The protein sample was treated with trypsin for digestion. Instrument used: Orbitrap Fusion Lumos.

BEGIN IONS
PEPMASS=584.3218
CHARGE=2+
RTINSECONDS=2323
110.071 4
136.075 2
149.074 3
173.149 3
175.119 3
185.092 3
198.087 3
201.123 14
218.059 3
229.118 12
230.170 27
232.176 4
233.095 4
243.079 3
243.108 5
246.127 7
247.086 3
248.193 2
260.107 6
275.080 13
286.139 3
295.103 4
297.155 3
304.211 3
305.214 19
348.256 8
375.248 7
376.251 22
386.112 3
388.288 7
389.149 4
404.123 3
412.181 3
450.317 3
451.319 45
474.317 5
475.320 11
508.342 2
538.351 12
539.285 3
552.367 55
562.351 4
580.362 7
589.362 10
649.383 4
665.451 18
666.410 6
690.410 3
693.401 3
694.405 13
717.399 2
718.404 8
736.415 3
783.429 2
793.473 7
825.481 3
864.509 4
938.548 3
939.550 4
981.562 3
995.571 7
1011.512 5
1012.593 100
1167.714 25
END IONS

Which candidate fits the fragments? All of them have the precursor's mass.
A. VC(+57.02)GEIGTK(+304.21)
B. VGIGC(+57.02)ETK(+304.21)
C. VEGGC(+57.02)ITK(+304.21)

VEGGC(+57.02)ITK(+304.21), choice C. Matched b and y ions per candidate: 3 for A, 2 for B and 6 for C.

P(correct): 99%
Matched peaks: 201.123 is a2, 229.118 is b2, 275.080 is GGC(+57.02) internal, 286.139 is b3, 305.214 is cleaved tag, 404.123 is EGGC(+57.02) internal, 451.319 is y1, 552.367 is y2, 665.451 is y3, 825.481 is y4